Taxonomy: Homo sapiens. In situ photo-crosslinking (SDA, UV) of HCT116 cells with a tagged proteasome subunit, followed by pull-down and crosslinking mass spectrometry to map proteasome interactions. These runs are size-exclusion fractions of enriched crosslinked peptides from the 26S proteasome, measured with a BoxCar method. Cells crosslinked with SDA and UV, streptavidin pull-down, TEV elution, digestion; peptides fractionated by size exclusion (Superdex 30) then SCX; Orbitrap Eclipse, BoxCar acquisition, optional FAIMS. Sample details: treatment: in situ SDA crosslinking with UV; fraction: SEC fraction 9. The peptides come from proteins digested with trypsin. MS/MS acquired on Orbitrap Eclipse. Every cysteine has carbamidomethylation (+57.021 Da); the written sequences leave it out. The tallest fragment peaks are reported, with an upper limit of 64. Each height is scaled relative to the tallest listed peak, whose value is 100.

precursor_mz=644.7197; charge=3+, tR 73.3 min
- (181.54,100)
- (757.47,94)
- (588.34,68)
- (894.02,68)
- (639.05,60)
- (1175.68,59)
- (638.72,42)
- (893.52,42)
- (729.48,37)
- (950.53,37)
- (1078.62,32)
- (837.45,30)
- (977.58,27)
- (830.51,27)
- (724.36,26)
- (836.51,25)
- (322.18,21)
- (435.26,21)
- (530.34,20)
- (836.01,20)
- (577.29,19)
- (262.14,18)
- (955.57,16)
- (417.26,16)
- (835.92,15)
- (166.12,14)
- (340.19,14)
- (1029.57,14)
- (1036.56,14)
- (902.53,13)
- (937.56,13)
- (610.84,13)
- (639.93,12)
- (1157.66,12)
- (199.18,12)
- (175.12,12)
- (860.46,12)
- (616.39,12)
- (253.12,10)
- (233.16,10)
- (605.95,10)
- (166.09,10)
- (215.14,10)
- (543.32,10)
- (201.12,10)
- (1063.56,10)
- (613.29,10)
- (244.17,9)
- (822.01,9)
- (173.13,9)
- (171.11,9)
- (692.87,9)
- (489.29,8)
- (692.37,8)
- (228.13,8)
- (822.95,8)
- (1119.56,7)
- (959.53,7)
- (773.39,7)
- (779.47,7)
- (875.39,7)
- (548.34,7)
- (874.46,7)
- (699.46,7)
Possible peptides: {"RFILNLPTFSVRIIDK": "99%"}
Chemical formula: C91H150N24O22
Precursor error: +0.8 ppm
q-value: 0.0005
Protein: Proteasome subunit beta type-2 (PSMB2, P49721)
Residues: 170-185
Neutral mass: 1931.137 Da
Order taken from the database: R1-I3, N5-L6, S10-I13
Annotation:
- (181.54,100) "?"
- (757.47,94) "b_6"
- (588.34,68) "y_10^2+"
- (894.02,68) "b_15^2+ isotope"
- (639.05,60) "prec-17^3+"
- (1175.68,59) "y_10"
- (638.72,42) "prec-18^3+"
- (893.52,42) "b_15^2+"
- (729.48,37) "a_6"
- (950.53,37) "?"
- (1078.62,32) "y_9"
- (837.45,30) "?"
- (977.58,27) "y_8"
- (830.51,27) "y_7"
- (724.36,26) "?"
- (836.51,25) "b_7-18"
- (322.18,21) "?"
- (435.26,21) "?"
- (530.34,20) "b_4"
- (836.01,20) "b_14^2+"
- (577.29,19) "?"
- (262.14,18) "y_2"
- (955.57,16) "b_8"
- (417.26,16) "b_3"
- (835.92,15) "?"
- (166.12,14) "?"
- (340.19,14) "?"
- (1029.57,14) "?"
- (1036.56,14) "?"
- (902.53,13) "?"
- (937.56,13) "b_8-18"
- (610.84,13) "?"
- (639.93,12) "?"
- (1157.66,12) "y_10-18"
- (199.18,12) "?"
- (175.12,12) "?"
- (860.46,12) "?"
- (616.39,12) "?"
- (253.12,10) "?"
- (233.16,10) "?"
- (605.95,10) "?"
- (166.09,10) "?"
- (215.14,10) "?"
- (543.32,10) "?"
- (201.12,10) "?"
- (1063.56,10) "?"
- (613.29,10) "?"
- (244.17,9) "?"
- (822.01,9) "?"
- (173.13,9) "?"
- (171.11,9) "?"
- (692.87,9) "?"
- (489.29,8) "y_8^2+"
- (692.37,8) "?"
- (228.13,8) "LN internal"
- (822.95,8) "?"
- (1119.56,7) "?"
- (959.53,7) "?"
- (773.39,7) "?"
- (779.47,7) "b_13^2+"
- (875.39,7) "?"
- (548.34,7) "?"
- (874.46,7) "?"
- (699.46,7) "?"